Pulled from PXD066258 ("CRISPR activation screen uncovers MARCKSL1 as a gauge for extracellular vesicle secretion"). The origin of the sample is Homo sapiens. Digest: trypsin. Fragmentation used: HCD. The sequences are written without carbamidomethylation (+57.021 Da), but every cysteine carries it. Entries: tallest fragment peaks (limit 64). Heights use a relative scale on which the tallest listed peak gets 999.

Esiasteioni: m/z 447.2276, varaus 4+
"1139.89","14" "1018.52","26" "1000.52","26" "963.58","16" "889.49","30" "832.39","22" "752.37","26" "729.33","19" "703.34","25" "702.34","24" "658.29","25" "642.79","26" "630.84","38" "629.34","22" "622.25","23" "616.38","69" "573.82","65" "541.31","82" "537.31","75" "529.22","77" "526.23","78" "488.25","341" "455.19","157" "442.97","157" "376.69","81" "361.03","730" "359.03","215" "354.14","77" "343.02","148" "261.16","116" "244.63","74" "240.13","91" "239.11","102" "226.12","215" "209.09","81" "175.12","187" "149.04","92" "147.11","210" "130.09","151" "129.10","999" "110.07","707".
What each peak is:
  110.07 imm H
  129.10 y1-H2O
  130.09 y1-NH3
  147.11 y1
  239.11 b2
  261.16 y2
  354.14 b3
  442.97 precursor-NH3⁴⁺
  455.19 b4
  526.23 b5
  529.22 b9²⁺
  573.82 y9²⁺
  616.38 y5
  622.25 b6-H2O
  630.84 y10²⁺
  642.79 b11²⁺
  889.49 y7
  1000.52 y8-H2O
Top hit: HTDTANKECINKLNK
Chance of being right: 99%
Alternatives: none
Formula: C73H124N24O26S
Mass error: -1.5 ppm
Share of listed intensity explained: 54%
Backbone bonds with an ion: 11 of 14
Measured neutral mass: 1784.881 Da